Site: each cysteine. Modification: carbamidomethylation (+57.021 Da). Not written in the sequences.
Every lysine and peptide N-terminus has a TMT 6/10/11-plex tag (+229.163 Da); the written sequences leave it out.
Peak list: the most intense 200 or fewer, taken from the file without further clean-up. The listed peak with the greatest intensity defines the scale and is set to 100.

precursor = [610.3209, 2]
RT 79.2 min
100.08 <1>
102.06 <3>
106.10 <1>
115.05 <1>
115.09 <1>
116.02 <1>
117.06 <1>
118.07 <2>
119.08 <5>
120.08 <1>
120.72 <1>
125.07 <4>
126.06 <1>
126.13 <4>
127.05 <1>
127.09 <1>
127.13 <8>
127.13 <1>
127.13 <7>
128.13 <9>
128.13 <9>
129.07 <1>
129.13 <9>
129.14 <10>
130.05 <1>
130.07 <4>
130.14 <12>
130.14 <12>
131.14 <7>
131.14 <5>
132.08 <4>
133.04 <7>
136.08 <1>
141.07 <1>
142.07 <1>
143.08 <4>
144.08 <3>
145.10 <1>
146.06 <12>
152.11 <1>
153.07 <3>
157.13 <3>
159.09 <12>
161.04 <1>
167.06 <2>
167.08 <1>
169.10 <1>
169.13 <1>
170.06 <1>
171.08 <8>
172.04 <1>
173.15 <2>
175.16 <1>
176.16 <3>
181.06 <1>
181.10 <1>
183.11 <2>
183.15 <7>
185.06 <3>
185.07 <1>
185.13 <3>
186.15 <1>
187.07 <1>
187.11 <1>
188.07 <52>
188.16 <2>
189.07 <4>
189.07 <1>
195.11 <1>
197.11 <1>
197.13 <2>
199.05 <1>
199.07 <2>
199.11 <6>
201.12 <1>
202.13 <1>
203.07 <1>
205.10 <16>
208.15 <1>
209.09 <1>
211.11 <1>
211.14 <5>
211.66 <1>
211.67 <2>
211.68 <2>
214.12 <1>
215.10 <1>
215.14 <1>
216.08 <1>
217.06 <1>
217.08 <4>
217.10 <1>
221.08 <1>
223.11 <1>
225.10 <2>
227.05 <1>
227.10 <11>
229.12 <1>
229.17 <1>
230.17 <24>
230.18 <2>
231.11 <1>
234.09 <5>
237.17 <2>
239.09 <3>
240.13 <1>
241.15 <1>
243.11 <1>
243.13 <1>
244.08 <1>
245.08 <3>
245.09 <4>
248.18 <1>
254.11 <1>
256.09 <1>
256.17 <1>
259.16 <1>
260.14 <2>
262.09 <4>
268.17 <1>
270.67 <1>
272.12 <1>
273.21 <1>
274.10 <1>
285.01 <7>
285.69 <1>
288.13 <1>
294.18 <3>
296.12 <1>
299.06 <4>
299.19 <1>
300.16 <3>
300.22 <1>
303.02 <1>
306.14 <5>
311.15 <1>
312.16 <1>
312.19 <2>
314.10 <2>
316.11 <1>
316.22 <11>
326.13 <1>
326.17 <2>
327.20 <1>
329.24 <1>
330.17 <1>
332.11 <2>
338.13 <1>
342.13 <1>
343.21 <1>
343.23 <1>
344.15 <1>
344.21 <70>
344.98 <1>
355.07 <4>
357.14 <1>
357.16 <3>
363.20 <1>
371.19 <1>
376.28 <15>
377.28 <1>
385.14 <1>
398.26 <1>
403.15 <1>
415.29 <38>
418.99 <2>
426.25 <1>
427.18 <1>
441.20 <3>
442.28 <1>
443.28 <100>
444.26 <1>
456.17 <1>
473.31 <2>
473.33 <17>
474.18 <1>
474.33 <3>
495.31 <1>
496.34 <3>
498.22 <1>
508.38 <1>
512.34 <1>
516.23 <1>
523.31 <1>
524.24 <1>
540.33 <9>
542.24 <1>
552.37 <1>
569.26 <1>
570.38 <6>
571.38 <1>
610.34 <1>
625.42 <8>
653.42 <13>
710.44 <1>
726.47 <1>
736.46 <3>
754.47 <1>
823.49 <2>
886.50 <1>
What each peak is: 205.10 -> y1 | 306.14 -> y2 | 344.21 -> b1 | 443.28 -> b2 | 540.33 -> b3 | 653.42 -> b4 | 754.47 -> b5 | 288.13 -> y2-18 | 426.25 -> b2-17 | 523.31 -> b3-17 | 736.46 -> b5-18 | 316.22 -> a1 | 415.29 -> a2 | 512.34 -> a3 | 625.42 -> a4 | 726.47 -> a5 | 169.13 -> int. VP-28 | 183.15 -> int. PI-28 | 197.13 -> int. VP | 211.14 -> int. PI | 215.14 -> int. IT | 234.09 -> int. TC-28 | 244.08 -> int. TC-18 | 262.09 -> int. TC | 294.18 -> int. PIT-18 | 312.19 -> int. PIT | 133.04 -> imm. C(cam) | 159.09 -> imm. W | 230.17 -> cleaved tag | 126.13 -> reporter | 127.13 -> reporter | 127.13 -> reporter | 127.13 -> reporter | 128.13 -> reporter | 128.13 -> reporter | 129.13 -> reporter | 129.14 -> reporter | 130.14 -> reporter | 130.14 -> reporter | 131.14 -> reporter | 131.14 -> reporter
Sequence: NVPITCTW (confidence 99%)
Molecular formula: C52[13C]4H87N12[15N]O15S; Share of listed intensity explained: 56%; Backbone bonds with an ion: 7 of 7; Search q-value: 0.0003; Species: Drosophila melanogaster; Cleavage: one end was not made by the enzyme; Residues whose order the peaks leave open: none

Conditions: Derived from Drosophila melanogaster. Sample conditions: material: whole embryos; time: 3-5 h after egg laying (post-MZT); extract: iPOND streptavidin pull-down of EdU-labelled nascent chromatin; multiplexed conditions: EdU pulse and thymidine chase replicates. The digest was prepared with trypsin. Fragmentation was carried out by HCD.